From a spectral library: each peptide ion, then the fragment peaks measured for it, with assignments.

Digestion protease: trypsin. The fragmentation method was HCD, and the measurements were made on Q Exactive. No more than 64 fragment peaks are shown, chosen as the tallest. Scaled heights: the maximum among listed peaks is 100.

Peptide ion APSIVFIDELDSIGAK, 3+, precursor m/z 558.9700
590.31=100 y6, 275.17=52 y3, 703.40=42 y7, 475.29=40 y5, 947.46=34 y9, 468.28=31 b5, 615.35=29 b6, 245.08=24 internal-DE,
832.44=24 y8, 397.24=20 internal-PSIV, 280.17=18 internal-PSI-H2O, 388.25=16 y4, 369.21=15 b4, 147.11=15 y1, 440.29=15 a5, 597.34=14 b6-H2O,
587.35=13 a6, 298.18=12 internal-PSI, 351.20=12 b4-H2O, 229.12=11 internal-ID, 217.08=10 internal-DE-CO, 843.46=10 b8, 238.12=10 b3-H2O, 201.12=10 y2-NH3,
218.15=9 y2, 450.27=9 b5-H2O, 526.31=9, 256.13=9 b3, 358.16=9 internal-IDE, 728.43=9 b7, 233.17=8 internal-FI-CO, 185.09=8 internal-PS,
173.13=8, 376.19=8 internal-FID, 814.43=8 y8-H2O, 341.22=8 a4, 572.31=7 y6-H2O, 369.25=6, 298.14=5, 167.08=4 internal-PS-H2O,
972.51=4 b9, 261.16=4 internal-FI, 570.34=4, 544.31=4 internal-PSIVF, 705.40=4, 954.49=4 b9-H2O, 360.23=4 internal-IVF, 247.14=4 internal-VF,
270.18=3, 169.10=3 b2, 471.26=3, 197.13=3, 141.10=3 a2, 929.46=3 y9-H2O, 473.19=3 internal-DELD, 379.23=3,
185.06=3, 639.39=3, 498.27=3, 175.12=3, 444.21=3, 658.40=3, 447.27=3, 316.15=3 internal-LDS
Posterior probability: 0.99